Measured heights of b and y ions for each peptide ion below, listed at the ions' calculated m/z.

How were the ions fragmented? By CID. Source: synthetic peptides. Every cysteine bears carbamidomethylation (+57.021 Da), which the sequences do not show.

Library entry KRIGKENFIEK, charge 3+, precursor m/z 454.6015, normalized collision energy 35
143.105 | 1 b2++
147.113 | 21 y1
195.123 | 2 y3++
228.158 | 1 b4++
276.155 | 15 y2
285.203 | 6 b2
292.206 | 14 b5++
325.679 | 2 y5++
356.727 | 9 b6++
389.239 | 17 y3
390.200 | 6 y6++
398.287 | 3 b3
413.748 | 8 b7++
455.309 | 2 b4
482.759 | 2 y8++
487.283 | 18 b8++
536.308 | 32 y4
539.301 | 13 y9++
543.825 | 58 b9++
583.404 | 15 b5
608.346 | 100 b10++
617.351 | 47 y10++
650.351 | 22 y5
712.446 | 4 b6
779.393 | 13 y6
826.489 | 2 b7
907.488 | 1 y7
964.510 | 1 y8
973.558 | 2 b8
1077.594 | 1 y9
1086.642 | 1 b9

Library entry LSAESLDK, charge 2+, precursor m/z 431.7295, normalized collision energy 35
147.113 | 2 y1
201.123 | 31 b2
262.140 | 3 y2
272.160 | 1 b3
331.671 | 3 y6++
375.187 | 2 y7++
375.224 | 2 y3
401.203 | 4 b4
462.256 | 10 y4
488.235 | 1 b5
591.298 | 12 y5
601.319 | 1 b6
662.336 | 100 y6
716.346 | 4 b7
749.368 | 35 y7

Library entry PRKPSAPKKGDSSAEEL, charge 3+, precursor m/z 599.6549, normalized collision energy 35
240.158 | 1 b4++
254.161 | 2 b2
261.145 | 2 y2
283.674 | 1 b5++
319.193 | 6 b6++
367.719 | 1 b7++
382.256 | 1 b3
390.187 | 1 y3
431.767 | 4 b8++
461.224 | 1 y4
468.219 | 1 y9++
479.309 | 1 b4
495.814 | 3 b9++
524.325 | 1 b10++
532.267 | 4 y10++
548.256 | 2 y5
566.341 | 1 b5
580.793 | 5 y11++
581.838 | 21 b11++
616.312 | 2 y12++
625.354 | 4 b12++
635.288 | 2 y6
637.378 | 11 b6
668.870 | 8 b13++
704.389 | 33 b14++
708.354 | 1 y14++
734.431 | 1 b7
768.910 | 100 b15++
772.402 | 2 y15++
807.337 | 1 y8
833.431 | 53 b16++
862.526 | 1 b8
935.432 | 1 y9
990.621 | 1 b9
1047.642 | 1 b10
1063.527 | 1 y10
1160.579 | 1 y11
1162.669 | 1 b11
1231.616 | 1 y12
1249.701 | 1 b12
1318.649 | 1 y13

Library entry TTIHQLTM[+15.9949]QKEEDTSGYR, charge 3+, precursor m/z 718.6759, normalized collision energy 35
203.103 | 1 b2
227.126 | 1 b4++
291.156 | 1 b5++
292.145 | 1 y5++
316.187 | 1 b3
338.182 | 2 y2
347.698 | 1 b6++
395.204 | 5 y3
398.222 | 1 b7++
414.180 | 1 y7++
453.246 | 11 b4
482.236 | 7 y4
542.749 | 9 y9++
581.304 | 12 b5
583.283 | 36 y5
599.816 | 4 b10++
664.337 | 15 b11++
680.296 | 15 y11++
694.388 | 12 b6
698.310 | 100 y6
728.859 | 3 b12++
730.820 | 16 y12++
786.372 | 27 b13++
787.362 | 40 y13++
795.436 | 6 b7
827.353 | 23 y7
836.896 | 1 b14++
851.391 | 36 y14++
880.412 | 2 b15++
908.923 | 1 b16++
919.921 | 57 y15++
942.471 | 4 b8
956.396 | 38 y8
976.463 | 18 y16++
990.454 | 3 b17++
1026.986 | 1 y17++
1070.530 | 9 b9
1084.491 | 5 y9
1198.625 | 1 b10
1212.549 | 2 y10
1460.632 | 1 y12
1573.716 | 1 y13
1672.785 | 1 b14
1701.775 | 1 y14

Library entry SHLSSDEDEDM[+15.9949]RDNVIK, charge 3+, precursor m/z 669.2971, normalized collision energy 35
213.111 | 1 b4++
225.098 | 11 b2
237.158 | 1 y4++
260.197 | 1 y2
314.140 | 1 b6++
338.182 | 9 b3
359.265 | 1 y3
425.214 | 2 b4
446.239 | 10 y7++
473.308 | 4 y4
500.696 | 1 b9++
503.753 | 2 y8++
512.246 | 1 b5
558.210 | 1 b10++
568.274 | 10 y9++
588.335 | 1 y5
625.788 | 4 y10++
631.728 | 1 b11++
690.309 | 7 y11++
744.436 | 1 y6
747.822 | 3 y12++
756.316 | 1 b7
767.292 | 4 b13++
791.339 | 10 y13++
824.313 | 4 b14++
834.854 | 58 y14++
871.343 | 4 b8
873.847 | 13 b15++
891.397 | 100 y15++
891.472 | 100 y7
930.389 | 9 b16++
1000.385 | 1 b9
1006.499 | 1 y8
1115.412 | 4 b10
1135.541 | 1 y9
1250.568 | 1 y10
1494.638 | 1 y12

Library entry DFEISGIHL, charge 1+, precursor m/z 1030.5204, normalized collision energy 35
382.245 | 2 y3
392.145 | 2 b3
439.266 | 5 y4
505.229 | 3 b4
526.298 | 11 y5
592.261 | 1 b5
639.382 | 9 y6
649.283 | 7 b6
762.367 | 18 b7
768.425 | 9 y7
899.426 | 100 b8
915.493 | 45 y8

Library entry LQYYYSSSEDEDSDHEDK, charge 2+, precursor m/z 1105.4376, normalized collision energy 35
391.182 | 4 y3
405.213 | 21 b3
528.241 | 24 y4
545.202 | 1 y9++
568.277 | 10 b4
643.268 | 6 y5
653.239 | 1 y11++
730.300 | 32 y6
731.340 | 24 b5
740.271 | 4 y13++
818.372 | 6 b6
821.803 | 11 y14++
845.327 | 23 y7
903.335 | 15 y15++
905.404 | 5 b7
910.350 | 1 b15++
974.370 | 40 y8
984.866 | 100 y16++
992.436 | 4 b8
1032.385 | 9 b17++
1048.896 | 6 y17++
1089.397 | 38 y9
1121.479 | 2 b9
1218.439 | 22 y10
1236.505 | 13 b10
1305.471 | 40 y11
1365.548 | 5 b11
1392.503 | 52 y12
1479.535 | 98 y13
1480.575 | 67 b12
1567.607 | 3 b13
1642.599 | 56 y14
1682.634 | 7 b14
1805.662 | 20 y15
1819.693 | 7 b15
1948.736 | 6 b16
1968.725 | 14 y16

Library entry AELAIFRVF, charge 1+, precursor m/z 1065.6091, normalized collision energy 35
314.171 | 2 b3
385.208 | 6 b4
421.256 | 2 y3
498.292 | 4 b5
568.324 | 4 y4
645.361 | 3 b6
681.408 | 3 y5
752.445 | 4 y6
801.462 | 67 b7
865.529 | 100 y7
900.530 | 30 b8
994.572 | 1 y8

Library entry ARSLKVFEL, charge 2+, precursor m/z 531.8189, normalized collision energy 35
228.146 | 10 b2
261.145 | 10 y2
278.682 | 5 b5++
315.178 | 7 b3
318.192 | 1 y5++
328.216 | 7 b6++
374.734 | 5 y6++
401.750 | 32 b7++
408.213 | 41 y3
418.250 | 6 y7++
428.262 | 36 b4
466.272 | 100 b8++
496.300 | 6 y8++
507.281 | 8 y4
556.357 | 72 b5
635.376 | 6 y5
655.425 | 97 b6
748.460 | 4 y6
802.493 | 91 b7
835.492 | 12 y7
931.536 | 7 b8